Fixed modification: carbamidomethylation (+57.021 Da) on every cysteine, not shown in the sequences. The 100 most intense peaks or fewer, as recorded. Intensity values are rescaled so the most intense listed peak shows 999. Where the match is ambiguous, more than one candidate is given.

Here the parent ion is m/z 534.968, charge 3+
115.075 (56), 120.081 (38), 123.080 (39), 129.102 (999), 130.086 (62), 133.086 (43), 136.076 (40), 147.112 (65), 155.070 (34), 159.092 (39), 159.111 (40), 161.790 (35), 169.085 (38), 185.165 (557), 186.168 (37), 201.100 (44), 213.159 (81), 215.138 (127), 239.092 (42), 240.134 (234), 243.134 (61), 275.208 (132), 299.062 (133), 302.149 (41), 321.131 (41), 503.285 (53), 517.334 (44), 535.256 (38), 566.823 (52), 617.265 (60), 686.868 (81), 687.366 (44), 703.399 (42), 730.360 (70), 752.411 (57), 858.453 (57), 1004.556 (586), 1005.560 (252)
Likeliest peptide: VLEEKPGFWELKK
Confidence: almost certain
Alternatives: none
Monoisotopic mass: 1601.8817 Da | Matched intensity: 75% | Cleavages seen: 7 of 12 | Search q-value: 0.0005 | Source protein: Peptidase M16C associated domain-containing protein (CHLRE_01g020918v5, A0A2K3E651) | Location: 1074-1086 | Organism: Chlamydomonas reinhardtii
Fragment matches: 120.081 = imm. F | 129.102 = y1-H2O | 130.086 = y1-NH3 | 147.112 = y1 | 159.092 = imm. W | 185.165 = a2 | 186.168 = a2 13C | 213.159 = b2 | 215.138 = internal LE-CO | 243.134 = internal LE | 275.208 = y2 | 302.149 = internal PGF | 517.334 = y4 | 566.823 = y9^2 | 686.868 = y11-H2O^2 | 687.366 = y11-H2O^2 13C | 752.411 = y12^2 | 1004.556 = y8 | 1005.560 = y8 13C

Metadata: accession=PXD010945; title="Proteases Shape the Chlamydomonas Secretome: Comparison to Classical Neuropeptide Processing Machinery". Material from Chlamydomonas reinhardtii was analysed. Proteins were subjected to digestion with trypsin. The mass spectrometer used for acquisition was Orbitrap Fusion.